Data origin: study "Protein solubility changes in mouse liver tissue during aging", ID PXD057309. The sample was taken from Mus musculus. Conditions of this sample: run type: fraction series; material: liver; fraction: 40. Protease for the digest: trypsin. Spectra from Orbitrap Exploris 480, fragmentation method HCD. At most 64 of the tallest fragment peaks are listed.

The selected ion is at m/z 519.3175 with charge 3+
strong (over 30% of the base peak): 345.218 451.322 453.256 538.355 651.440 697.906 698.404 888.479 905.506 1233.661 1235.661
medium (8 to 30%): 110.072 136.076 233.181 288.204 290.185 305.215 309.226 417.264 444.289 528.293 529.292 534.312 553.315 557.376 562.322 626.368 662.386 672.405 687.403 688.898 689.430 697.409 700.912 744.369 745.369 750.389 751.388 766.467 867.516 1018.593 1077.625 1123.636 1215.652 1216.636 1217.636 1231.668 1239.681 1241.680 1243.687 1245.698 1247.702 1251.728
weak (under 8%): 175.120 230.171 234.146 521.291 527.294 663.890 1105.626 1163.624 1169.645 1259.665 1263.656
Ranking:
- [+304.2071]-RIDTDLSK[+304.2071] (prob. 0.99)
Formula: C55[13C]14H120N14[15N]4O21 | Calculated monoisotopic mass: 1554.9227 Da | Precursor error: +5.1 ppm | Share of listed intensity explained: 44% | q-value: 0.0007 | From protein: Succinate dehydrogenase [ubiquinone] iron-sulfur subunit, mitochondrial (Sdhb, Q9CQA3) | Location: 118-125 | Measured neutral mass: 1554.931 Da | Residues whose order the peaks leave open: R1-D3
Interpreted peaks: y1 (451.322) | y2 (538.355) | y3 (651.440) | y4 (766.467) | y5 (867.516) | b3 (689.430) | b3^2+ (345.218) | b5 (905.506) | b5^2+ (453.256) | b6 (1018.593) | b7 (1105.626) | b7^2+ (553.315) | y7-18 (1077.625) | b2-17 (557.376) | b3-17 (672.405) | b5-17 (888.479) | intact tag (305.215)